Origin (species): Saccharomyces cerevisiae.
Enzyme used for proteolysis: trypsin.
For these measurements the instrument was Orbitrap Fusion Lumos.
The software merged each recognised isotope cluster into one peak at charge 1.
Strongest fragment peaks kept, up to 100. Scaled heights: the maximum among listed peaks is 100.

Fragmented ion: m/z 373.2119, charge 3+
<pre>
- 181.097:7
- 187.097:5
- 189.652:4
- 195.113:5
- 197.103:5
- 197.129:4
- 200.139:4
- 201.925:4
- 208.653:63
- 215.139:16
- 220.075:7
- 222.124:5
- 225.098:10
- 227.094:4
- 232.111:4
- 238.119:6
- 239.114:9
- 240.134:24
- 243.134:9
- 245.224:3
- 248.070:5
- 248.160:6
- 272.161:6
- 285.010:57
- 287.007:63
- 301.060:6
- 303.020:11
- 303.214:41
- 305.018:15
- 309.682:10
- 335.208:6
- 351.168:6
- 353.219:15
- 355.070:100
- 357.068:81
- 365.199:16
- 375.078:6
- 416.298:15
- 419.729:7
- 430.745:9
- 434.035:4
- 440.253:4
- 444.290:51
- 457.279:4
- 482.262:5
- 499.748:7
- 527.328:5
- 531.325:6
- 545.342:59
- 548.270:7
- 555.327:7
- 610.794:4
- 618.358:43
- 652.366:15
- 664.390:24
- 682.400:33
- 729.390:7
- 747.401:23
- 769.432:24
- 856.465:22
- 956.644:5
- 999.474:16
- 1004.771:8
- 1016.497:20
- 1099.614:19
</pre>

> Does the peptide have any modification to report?
No, none to report.

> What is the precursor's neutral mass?
The m/z less the proton mass (1.00728), all multiplied by 3, is 1116.614 Da.

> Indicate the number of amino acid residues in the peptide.
Residue count: 9.

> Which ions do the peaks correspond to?
208.65 y3^2, 618.36 y5, 303.21 y2, 240.13 b2-18, 747.40 y6, 365.20 y6-18^2, 416.30 y3, 353.22 b3-18, 309.68 y5^2, 430.75 y7^2, 729.39 y6-18, 531.33 y4, 482.26 b4-18, 200.14 y3-17^2

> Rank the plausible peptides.
EKLESDLKR
Conf.: high, 99%